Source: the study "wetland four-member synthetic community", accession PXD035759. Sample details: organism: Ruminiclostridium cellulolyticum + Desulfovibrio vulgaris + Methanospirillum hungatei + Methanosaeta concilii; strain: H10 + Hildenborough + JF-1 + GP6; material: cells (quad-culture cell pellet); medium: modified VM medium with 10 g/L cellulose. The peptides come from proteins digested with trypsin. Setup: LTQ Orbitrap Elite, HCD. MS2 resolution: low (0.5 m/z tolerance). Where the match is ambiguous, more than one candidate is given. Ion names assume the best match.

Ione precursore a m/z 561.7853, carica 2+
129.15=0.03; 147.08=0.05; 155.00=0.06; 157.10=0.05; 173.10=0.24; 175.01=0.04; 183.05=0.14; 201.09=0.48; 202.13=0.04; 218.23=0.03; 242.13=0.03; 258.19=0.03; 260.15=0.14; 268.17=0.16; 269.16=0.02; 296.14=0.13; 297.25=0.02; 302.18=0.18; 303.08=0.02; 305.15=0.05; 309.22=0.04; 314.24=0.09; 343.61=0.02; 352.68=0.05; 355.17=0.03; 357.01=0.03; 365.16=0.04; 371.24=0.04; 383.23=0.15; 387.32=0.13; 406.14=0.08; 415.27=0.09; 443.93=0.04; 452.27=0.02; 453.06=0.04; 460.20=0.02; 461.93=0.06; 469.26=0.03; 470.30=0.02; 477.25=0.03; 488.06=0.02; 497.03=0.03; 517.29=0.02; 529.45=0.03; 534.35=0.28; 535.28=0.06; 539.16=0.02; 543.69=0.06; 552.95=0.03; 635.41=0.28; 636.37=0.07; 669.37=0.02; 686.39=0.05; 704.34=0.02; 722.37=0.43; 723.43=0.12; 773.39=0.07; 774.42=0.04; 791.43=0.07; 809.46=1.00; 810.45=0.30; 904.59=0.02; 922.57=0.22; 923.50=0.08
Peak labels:
- y1 +K, 147.08
- y2 +A, 218.23
- y3 +S, 305.15
- y4 +T, 406.14
- y5 +A, 477.25
- y6 +G, 534.35
- y7 +T, 635.41
- y8 +S, 722.37
- y9 +S, 809.46
- y10 +I, 922.57
- b2 +EA, 201.09
- b3 +I, 314.24
- y1-H2O, 129.15
- y6-NH3, 517.29
- y8-H2O, 704.34
- y9-H2O, 791.43
- y10-H2O, 904.59
- b2-H2O, 183.05
- b3-H2O, 296.14
- b4-H2O, 383.23
- a2, 173.10
- y6 M+1, 535.28
- y7 M+1, 636.37
- y8 M+1, 723.43
- y9 M+1, 810.45
- y10 M+1, 923.50
ID: EAISSTGATSAK - 99%
Molecular formula: C45H79N13O20
Bonds covered: 10 of 11
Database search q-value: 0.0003
Observed mass: 1121.556 Da
Stretches of unproven order: E1-A2